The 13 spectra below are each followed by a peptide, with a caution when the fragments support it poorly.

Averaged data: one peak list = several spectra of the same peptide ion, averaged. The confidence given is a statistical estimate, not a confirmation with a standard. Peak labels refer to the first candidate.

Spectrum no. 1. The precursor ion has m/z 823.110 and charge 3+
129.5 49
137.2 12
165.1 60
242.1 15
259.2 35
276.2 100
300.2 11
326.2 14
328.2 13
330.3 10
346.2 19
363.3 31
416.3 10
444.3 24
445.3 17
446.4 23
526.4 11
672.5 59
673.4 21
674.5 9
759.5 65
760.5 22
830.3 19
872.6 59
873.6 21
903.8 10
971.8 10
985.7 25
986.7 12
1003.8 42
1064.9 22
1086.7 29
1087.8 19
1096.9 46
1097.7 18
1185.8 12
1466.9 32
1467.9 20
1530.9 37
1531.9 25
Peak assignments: y4 at 446.4, y6 +PE at 672.5, y7 +S at 759.5, y8 +L at 872.6, y9 +I at 985.7, y10 +T at 1086.7, y11 +V at 1185.8, y14 +PTM(ox) at 1530.9, y15++ +K at 830.3, y16++ +F at 903.8, y18++ +IS at 1003.8, b3 +FQS at 363.3, y3-NH3 at 330.3, b3-NH3 at 346.2, b4-H2O at 444.3, b2-NH3 or y2-NH3 at 259.2, y2 or b2 at 276.2, y20++ or b20++ at 1096.9, y6 M+1 at 673.4, y7 M+1 at 760.5, y8 M+1 at 873.6, y9 M+1 at 986.7, y10 M+1 at 1087.8, y14 M+1 at 1531.9
Peptide call: FQSVISFKPTM(ox)VTILSPEVAEK
Est. probability: 0.99
Other possibilities: none in contention
Formula: C113H183N25O34S

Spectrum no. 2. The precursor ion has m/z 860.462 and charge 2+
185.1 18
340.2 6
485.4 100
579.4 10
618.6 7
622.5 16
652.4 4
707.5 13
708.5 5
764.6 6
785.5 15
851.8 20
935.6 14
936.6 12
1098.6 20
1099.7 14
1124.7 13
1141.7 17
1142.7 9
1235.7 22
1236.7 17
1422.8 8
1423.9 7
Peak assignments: y5 at 485.4, y6 +H at 622.5, y7 +Y at 785.5, y10 +QEV at 1141.7, y13 +GSH at 1422.8, b2 +IA at 185.1, b6 at 579.4, b7 +Q at 707.5, b9 +EV at 935.6, b10 +Y at 1098.6, b11 +H at 1235.7, b11++ at 618.6, y10-NH3 at 1124.7, p-H2O++ at 851.8, b7 M+1 at 708.5, b10 M+1 at 1099.7, y10 M+1 at 1142.7, b11 M+1 at 1236.7, y13 M+1 at 1423.9
Peptide call: IALGSHQEVYHPGALK
Est. probability: 0.90
Other possibilities: none in contention
Formula: C78H122N22O22

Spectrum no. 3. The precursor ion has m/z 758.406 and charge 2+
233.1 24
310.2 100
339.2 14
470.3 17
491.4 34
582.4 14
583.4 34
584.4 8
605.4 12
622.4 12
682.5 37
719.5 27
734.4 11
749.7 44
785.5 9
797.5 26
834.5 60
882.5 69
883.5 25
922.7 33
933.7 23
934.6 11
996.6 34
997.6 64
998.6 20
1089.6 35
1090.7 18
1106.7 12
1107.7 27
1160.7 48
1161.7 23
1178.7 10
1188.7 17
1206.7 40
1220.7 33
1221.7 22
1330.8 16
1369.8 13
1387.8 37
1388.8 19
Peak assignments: y2 +YK at 310.2, y5 +SSV at 583.4, y6 +V at 682.5, y7 +D at 797.5, y9 +SL at 997.6, y10 +Y at 1160.7, y12 +GL at 1330.8, y13 +G at 1387.8, b7 at 719.5, b8 +D at 834.5, b9 +V at 933.7, b11 +SS at 1107.7, b12 +V at 1206.7, b13 +Y at 1369.8, b4-NH3 at 339.2, b11-H2O at 1089.6, b12-H2O at 1188.7, a12 at 1178.7, p-H2O++ at 749.7, y5 M+1 at 584.4, b9 M+1 at 934.6, y9 M+1 at 998.6, y10 M+1 at 1161.7, y13 M+1 at 1388.8
Peptide call: KGGLYSLDVSSVYK
Est. probability: 0.99
Other possibilities: none in contention
Formula: C69H110N16O22

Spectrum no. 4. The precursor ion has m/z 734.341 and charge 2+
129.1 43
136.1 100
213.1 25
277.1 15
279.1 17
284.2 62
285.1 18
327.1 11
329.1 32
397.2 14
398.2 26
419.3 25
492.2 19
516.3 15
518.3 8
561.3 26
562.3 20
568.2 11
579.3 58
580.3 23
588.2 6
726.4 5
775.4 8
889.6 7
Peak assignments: y5 at 579.3, b2 +GA at 129.1, b4 +EA at 329.1, b5 +Y at 492.2, b8 +LVA at 775.4, b9 +N at 889.6, y2-NH3 at 279.1, b6-NH3 at 588.2, Y immonium at 136.1, y5 M+1 at 580.3
Peptide call: GAEAYLVANPDAYN
Est. probability: 0.90
Other possibilities: none in contention
Formula: C65H94N16O23

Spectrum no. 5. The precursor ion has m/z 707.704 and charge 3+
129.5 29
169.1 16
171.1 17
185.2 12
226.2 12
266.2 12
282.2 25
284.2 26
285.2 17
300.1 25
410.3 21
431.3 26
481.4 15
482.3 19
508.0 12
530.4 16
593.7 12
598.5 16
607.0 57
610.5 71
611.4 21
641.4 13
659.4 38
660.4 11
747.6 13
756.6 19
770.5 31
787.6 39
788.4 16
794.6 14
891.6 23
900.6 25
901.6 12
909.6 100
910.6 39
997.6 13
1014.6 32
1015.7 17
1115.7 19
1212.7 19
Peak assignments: y2 +HK at 284.2, y3 +F at 431.3, y4 +V at 530.4, y5 +E at 659.4, y6 +Q at 787.6, y7 +L at 900.6, y8 +N at 1014.6, y8++ at 508.0, y9 +T at 1115.7, y10 +P at 1212.7, y10++ at 607.0, y13++ +PSD at 756.6, b2 +KP at 226.2, b4 +AI at 410.3, b5 +A at 481.4, b6 +E at 610.5, b8 +PS at 794.6, b9 +D at 909.6, y5-H2O at 641.4, y6-NH3 at 770.5, y13-H2O++ at 747.6, y5 M+1 at 660.4, y6 M+1 at 788.4, y7 M+1 at 901.6, b9 M+1 at 910.6, y8 M+1 at 1015.7
Peptide call: KPAIAEPSDPTNLQEVFHK
Est. probability: 0.99
Other possibilities: none in contention
Formula: C95H149N25O30

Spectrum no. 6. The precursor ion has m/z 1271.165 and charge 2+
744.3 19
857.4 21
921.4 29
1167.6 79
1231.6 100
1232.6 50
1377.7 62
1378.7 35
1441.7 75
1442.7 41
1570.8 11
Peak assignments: y8 at 921.4, y11 +PNV at 1231.6, y13 +PI at 1441.7, y14 +E at 1570.8, y11 M+1 at 1232.6, y13 M+1 at 1442.7
Peptide call: IISLGIGDTTEPIPNVITNAM(ox)AER
Est. probability: 0.60
Other possibilities: none in contention

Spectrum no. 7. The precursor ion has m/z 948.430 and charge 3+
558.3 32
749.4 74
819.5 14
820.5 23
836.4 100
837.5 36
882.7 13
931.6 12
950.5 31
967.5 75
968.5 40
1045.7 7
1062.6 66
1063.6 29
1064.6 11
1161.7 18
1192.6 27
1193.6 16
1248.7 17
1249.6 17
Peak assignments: y7 at 749.4, y8 +S at 836.4, y10 +LL at 1062.6, y11 +V at 1161.7, y12 +S at 1248.7, b6 at 820.5, b7 +F at 967.5, b9 +PQ at 1192.6, b10 +G at 1249.6, y8-NH3 at 819.5, y9-H2O at 931.6, y10-NH3 at 1045.7, b15-H2O++ at 882.7, y8 M+1 at 837.5, b7 M+1 at 968.5, y10 M+1 at 1063.6, b9 M+1 at 1193.6
Peptide call: IFFHDC(cam)FPQGC(cam)DASVLLSGSNSEQK
Est. probability: 0.90
Other possibilities: none in contention
Formula: C123H183N33O41S2

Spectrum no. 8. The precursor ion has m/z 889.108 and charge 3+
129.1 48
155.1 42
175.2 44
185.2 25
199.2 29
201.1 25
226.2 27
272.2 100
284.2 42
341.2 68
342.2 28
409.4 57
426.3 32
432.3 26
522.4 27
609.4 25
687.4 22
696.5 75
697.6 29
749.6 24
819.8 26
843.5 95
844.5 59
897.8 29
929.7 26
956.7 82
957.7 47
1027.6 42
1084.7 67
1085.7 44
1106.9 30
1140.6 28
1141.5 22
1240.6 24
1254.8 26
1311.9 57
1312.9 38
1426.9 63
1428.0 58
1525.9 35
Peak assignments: y1 +R at 175.2, y2 +P at 272.2, y3 +H at 409.4, y4 +L at 522.4, y5 +S at 609.4, y6 +S at 696.5, y7 +F at 843.5, y8 +L at 956.7, y9 +Q at 1084.7, y11 +GL at 1254.8, y12 +G at 1311.9, y13 +D at 1426.9, y14 +V at 1525.9, y15++ +L at 819.8, y20++ at 1106.9, b2 +GP at 155.1, b3 +A at 226.2, b4 +D at 341.2, b10 at 1027.6, b11 +L at 1140.6, a5 at 426.3, y12-H2O+++ or y12-NH3+++ at 432.3, y6 M+1 at 697.6, y7 M+1 at 844.5, y8 M+1 at 957.7, y9 M+1 at 1085.7, b11 M+1 at 1141.5, y12 M+1 at 1312.9, y13 M+1 at 1428.0
Peptide call: GPADIEDDDVLVDGGLQLFSSLHPR
Est. probability: 0.99
Other possibilities: none in contention
Formula: C116H181N31O41

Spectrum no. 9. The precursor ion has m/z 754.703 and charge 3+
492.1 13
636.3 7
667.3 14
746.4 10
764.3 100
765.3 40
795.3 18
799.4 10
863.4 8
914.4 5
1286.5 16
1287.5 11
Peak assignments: y7 at 667.3, y8 +P at 764.3, y9 +V at 863.4, b4 at 492.1, b7 +PPL at 799.4, b11 at 1286.5, y8-H2O at 746.4, y8 M+1 at 765.3, b11 M+1 at 1287.5
Peptide call: KSEM(ox)PPLNEEDLVPGASFTGK
Est. probability: 0.90
Other possibilities: none in contention
Formula: C98H156N24O35S

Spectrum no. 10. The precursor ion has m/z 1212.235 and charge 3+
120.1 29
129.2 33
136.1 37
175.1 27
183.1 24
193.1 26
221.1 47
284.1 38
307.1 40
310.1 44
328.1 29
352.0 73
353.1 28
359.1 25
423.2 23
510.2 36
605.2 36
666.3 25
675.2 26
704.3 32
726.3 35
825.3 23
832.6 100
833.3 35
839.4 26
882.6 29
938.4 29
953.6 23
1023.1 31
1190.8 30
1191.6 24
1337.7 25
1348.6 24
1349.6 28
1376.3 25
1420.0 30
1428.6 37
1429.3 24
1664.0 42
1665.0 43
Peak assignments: y2 +YK at 310.1, y3 +I at 423.2, y4 +S at 510.2, y6 +SE at 726.3, y7 +I at 839.4, y12++ at 675.2, y15 +PFA at 1664.0, y15++ at 832.6, y17++ +LV at 938.4, y22++ at 1190.8, y26++ at 1428.6, b2 +GY at 221.1, b3 +M at 352.0, b6-H2O at 605.2, a2 at 193.1, y12 or y25++ at 1348.6, F immonium at 120.1, Y immonium at 136.1, y15 M+1 at 1665.0
Peptide call: GYMVGN(deam)GVC(cam)DTVFDGN(deam)ALVPFAHGMALISESIYK
Est. probability: 0.90
Other possibilities: none in contention
Formula: C162H244N38O51S3

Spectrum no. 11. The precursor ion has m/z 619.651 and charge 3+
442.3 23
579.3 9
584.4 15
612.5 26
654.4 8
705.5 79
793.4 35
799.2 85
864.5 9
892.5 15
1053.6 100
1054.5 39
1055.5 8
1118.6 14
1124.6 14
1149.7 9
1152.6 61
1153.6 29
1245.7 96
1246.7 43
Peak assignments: y7 at 705.5, y13 at 1245.7, y16++ +VDH at 799.2, b5 at 612.5, b10 at 1053.6, b11 +V at 1152.6, a5 at 584.4, a11 at 1124.6, b10 M+1 at 1054.5, b11 M+1 at 1153.6, y13 M+1 at 1246.7
Peptide call: FLVDHPGGDDVLLSSTGK
Est. probability: 0.60
Other possibilities: none in contention

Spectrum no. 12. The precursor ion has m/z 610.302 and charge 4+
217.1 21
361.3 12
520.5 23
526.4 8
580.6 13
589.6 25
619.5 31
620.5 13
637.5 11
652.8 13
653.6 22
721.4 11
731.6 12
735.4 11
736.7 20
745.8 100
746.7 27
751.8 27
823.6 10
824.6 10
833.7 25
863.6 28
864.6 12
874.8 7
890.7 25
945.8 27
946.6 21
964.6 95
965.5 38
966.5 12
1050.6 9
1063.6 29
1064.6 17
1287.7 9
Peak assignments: y5 at 619.5, y7 +ED at 863.6, y8 +T at 964.6, y9 +V at 1063.6, y11 +SH at 1287.7, y14++ +HQL at 833.7, y15++ +N at 890.7, b14+++ at 526.4, b19+++ at 721.4, y5 M+1 at 620.5, y7 M+1 at 864.6, y8 M+1 at 965.5, y9 M+1 at 1064.6
Peptide call: GLFNVQNHQLSHVTEDVQNMK
Est. probability: 0.90
Other possibilities: none in contention
Formula: C104H164N32O34S

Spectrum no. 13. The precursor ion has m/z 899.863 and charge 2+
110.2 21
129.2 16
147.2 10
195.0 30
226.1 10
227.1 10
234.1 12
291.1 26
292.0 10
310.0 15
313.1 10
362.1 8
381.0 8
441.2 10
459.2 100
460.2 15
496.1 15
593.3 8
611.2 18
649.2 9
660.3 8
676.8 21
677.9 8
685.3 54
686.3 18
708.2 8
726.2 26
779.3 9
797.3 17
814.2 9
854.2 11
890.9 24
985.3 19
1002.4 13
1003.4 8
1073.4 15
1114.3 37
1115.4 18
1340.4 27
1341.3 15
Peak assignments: y1 +K at 147.2, y2 +S at 234.1, y3 +G at 291.1, y4 +A at 362.1, y5 +P at 459.2, y7 +PE at 685.3, y8 +E at 814.2, y10 +GM at 1002.4, y11 +A at 1073.4, b2 +HG at 195.0, b3 +D at 310.0, b4 +A at 381.0, b5 +D at 496.1, b6 +D at 611.2, b7 +D at 726.2, b9 +AG at 854.2, b10 +M at 985.3, b11 +E at 1114.3, b13 +PE at 1340.4, y5-H2O at 441.2, b6-H2O at 593.3, b7-H2O at 708.2, b8-H2O at 779.3, b8 or y8-NH3 at 797.3, p-H2O++ at 890.9, y5 M+1 at 460.2, y7 M+1 at 686.3, y10 M+1 at 1003.4, b11 M+1 at 1115.4, b13 M+1 at 1341.3
Peptide call: HGDADDDAGMEPEPAGSK
Est. probability: 0.99
Other possibilities: none in contention
Formula: C71H107N21O32S

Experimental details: Sample origin: Zea mays. The experiment used HCD for fragmentation. MS2 resolution: low (0.5 m/z tolerance).